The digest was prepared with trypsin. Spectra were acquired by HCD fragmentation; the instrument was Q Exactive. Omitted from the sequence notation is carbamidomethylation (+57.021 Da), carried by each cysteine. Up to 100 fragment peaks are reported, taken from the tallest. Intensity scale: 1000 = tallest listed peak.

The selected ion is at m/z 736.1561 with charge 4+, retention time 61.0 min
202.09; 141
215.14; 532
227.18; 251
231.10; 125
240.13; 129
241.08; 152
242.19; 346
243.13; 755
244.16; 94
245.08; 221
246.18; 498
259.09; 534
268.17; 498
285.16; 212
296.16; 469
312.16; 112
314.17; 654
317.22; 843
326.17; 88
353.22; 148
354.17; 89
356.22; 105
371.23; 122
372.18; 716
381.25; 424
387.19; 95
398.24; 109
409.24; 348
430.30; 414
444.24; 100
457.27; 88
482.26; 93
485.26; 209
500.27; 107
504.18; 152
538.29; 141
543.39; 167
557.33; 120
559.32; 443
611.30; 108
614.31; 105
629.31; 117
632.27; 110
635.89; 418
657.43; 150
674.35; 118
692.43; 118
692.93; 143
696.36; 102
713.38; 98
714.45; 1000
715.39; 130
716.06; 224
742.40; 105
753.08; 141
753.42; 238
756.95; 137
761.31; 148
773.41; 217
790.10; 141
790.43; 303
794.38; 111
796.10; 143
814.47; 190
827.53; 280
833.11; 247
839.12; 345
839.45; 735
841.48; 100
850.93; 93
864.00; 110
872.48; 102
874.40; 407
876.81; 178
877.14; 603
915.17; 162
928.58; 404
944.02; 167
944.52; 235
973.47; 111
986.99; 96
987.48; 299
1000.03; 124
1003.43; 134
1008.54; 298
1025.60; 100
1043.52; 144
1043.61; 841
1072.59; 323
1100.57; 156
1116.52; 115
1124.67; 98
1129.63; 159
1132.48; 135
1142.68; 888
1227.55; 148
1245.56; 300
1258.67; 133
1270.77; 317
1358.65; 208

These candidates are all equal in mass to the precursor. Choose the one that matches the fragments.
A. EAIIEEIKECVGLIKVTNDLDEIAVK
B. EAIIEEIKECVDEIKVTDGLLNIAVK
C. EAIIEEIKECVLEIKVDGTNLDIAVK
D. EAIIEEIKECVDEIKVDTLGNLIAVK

EAIIEEIKECVDEIKVDTLGNLIAVK, labeled D. Number of matched b and y ions: 14 for A, 22 for B, 14 for C and 25 for D.

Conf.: 0.90
Identified fragments: 215.14: int(TL) | 227.18: int(II) | 231.10: int(EE-CO) | 241.08: int(EE-H2O) | 242.19: int(IK) | 243.13: int(IE) | 245.08: int(DE) | 246.18: y2 | 259.09: int(EE) | 285.16: int(LGN) | 296.16: b3-H2O | 314.17: b3 | 317.22: y3 | 353.22: int(EIK-H2O) | 354.17: int(IEE-H2O) | 356.22: int(IIE) | 371.23: int(EIK) | 372.18: int(IEE) | 387.19: int(DTLG) | 398.24: int(LGNL) | 409.24: b4-H2O | 430.30: y4 | 444.24: int(KVDT) | 485.26: int(IIEE) | 500.27: int(EEIK) | 504.18: int(ECVD) | 538.29: b5-H2O | 543.39: y5 | 635.89: y12^2+ | 657.43: y6 | 692.43: y13^2+ | 692.93: y13^2+ 13C | 714.45: y7 | 715.39: y19^3+ | 753.08: y20^3+ | 753.42: y20^3+ 13C | 756.95: y14^2+ | 796.10: y21^3+ | 814.47: y15^2+ | 827.53: y8 | 839.12: y22^3+ | 839.45: y22^3+ 13C | 864.00: y16^2+ | 876.81: y23^3+ | 928.58: y9 | 944.02: y17^2+ | 944.52: y17^2+ 13C | 1008.54: y18^2+ | 1025.60: y10-H2O | 1043.61: y10 | 1072.59: y19^2+ | 1124.67: y11-H2O | 1142.68: y11 | 1270.77: y12